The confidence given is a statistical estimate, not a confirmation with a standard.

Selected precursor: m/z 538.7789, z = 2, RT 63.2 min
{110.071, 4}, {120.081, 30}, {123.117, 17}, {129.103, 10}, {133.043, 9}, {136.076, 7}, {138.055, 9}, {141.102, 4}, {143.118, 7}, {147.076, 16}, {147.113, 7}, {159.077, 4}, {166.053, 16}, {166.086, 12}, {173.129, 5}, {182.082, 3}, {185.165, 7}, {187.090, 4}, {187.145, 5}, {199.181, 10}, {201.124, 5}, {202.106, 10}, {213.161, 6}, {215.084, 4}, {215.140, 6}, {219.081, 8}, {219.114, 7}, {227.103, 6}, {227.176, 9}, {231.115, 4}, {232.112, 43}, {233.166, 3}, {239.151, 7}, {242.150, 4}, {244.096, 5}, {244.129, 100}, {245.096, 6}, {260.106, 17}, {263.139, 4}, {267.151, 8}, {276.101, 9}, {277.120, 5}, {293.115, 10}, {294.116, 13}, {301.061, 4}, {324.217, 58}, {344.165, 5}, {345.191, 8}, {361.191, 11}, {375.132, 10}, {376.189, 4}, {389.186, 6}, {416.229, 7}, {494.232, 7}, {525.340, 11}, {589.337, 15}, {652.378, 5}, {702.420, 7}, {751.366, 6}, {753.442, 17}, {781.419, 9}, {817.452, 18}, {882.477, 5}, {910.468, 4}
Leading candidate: C[Carbamidomethyl]VDLPM[Oxidation]VVK (0.55)
Marked peaks:
{110.071, 4} (?), {120.081, 30} (?), {123.117, 17} (?), {129.103, 10} (y1-H2O), {133.043, 9} (a1), {136.076, 7} (?), {138.055, 9} (?), {141.102, 4} (?), {143.118, 7} (?), {147.076, 16} (?), {147.113, 7} (y1), {159.077, 4} (?), {166.053, 16} (?), {166.086, 12} (?), {173.129, 5} (?), {182.082, 3} (?), {185.165, 7} (?), {187.090, 4} (?), {187.145, 5} (?), {199.181, 10} (?), {201.124, 5} (?), {202.106, 10} (?), {213.161, 6} (?), {215.084, 4} (?), {215.140, 6} (?), {219.081, 8} (?), {219.114, 7} (?), {227.103, 6} (?), {227.176, 9} (?), {231.115, 4} (?), {232.112, 43} (a2), {233.166, 3} (?), {239.151, 7} (?), {242.150, 4} (?), {244.096, 5} (?), {244.129, 100} (?), {245.096, 6} (?), {260.106, 17} (b2), {263.139, 4} (?), {267.151, 8} (?), {276.101, 9} (?), {277.120, 5} (?), {293.115, 10} (?), {294.116, 13} (?), {301.061, 4} (?), {324.217, 58} (?), {344.165, 5} (?), {345.191, 8} (?), {361.191, 11} (?), {375.132, 10} (b3), {376.189, 4} (?), {389.186, 6} (?), {416.229, 7} (?), {494.232, 7} (?), {525.340, 11} (y5-CH4SO), {589.337, 15} (y5), {652.378, 5} (?), {702.420, 7} (y6), {751.366, 6} (?), {753.442, 17} (?), {781.419, 9} (?), {817.452, 18} (y7), {882.477, 5} (?), {910.468, 4} (?)

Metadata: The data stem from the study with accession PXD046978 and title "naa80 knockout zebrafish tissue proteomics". The sample comes from Danio rerio. Zebrafish carrying CRISPR knockout alleles of naa80, the actin N-terminal acetyltransferase, were used to test whether Naa80 acetylates actins in vivo. Skeletal muscle, heart and gut from wild-type, heterozygous and homozygous (two allele) adult fish were analysed by shotgun proteomics to read actin N-terminal acetylation status. Sample conditions: material: gut; genotype: wild type. Digestion was done with trypsin. Instrument: Orbitrap Exploris 480, HCD.